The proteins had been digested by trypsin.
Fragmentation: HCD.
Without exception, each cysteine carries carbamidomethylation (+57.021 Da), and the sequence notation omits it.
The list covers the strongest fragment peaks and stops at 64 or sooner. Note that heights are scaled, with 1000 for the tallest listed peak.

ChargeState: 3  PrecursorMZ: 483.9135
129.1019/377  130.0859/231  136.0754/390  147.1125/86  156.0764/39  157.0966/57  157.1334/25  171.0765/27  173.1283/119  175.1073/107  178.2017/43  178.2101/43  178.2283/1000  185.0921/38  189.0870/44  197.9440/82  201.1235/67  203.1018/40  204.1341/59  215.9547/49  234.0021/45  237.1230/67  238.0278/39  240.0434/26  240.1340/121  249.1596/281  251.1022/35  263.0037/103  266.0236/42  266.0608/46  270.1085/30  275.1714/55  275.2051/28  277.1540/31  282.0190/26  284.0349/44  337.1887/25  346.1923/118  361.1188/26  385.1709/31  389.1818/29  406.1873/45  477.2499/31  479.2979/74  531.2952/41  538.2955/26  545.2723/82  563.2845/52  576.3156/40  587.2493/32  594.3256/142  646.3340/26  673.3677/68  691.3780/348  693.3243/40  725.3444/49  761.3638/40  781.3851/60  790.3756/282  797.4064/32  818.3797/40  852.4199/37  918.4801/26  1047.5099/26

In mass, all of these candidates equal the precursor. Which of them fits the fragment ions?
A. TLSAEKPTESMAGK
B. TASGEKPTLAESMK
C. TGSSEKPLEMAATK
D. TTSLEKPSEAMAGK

D fits best. Count of matched b and y ions: 3 for A, 1 for B, 2 for C and 9 for D.

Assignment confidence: confident, 99%
What each peak is: 147.1125 y1, 204.1341 y2, 275.1714 y3, 477.2499 y5, 693.3243 y7, 790.3756 y8, 918.4801 y9, 1047.5099 y10, 203.1018 b2, 129.1019 y1-H2O, 130.0859 y1-NH3, 389.1818 y4-NH3, 185.0921 b2-H2O, 175.1073 a2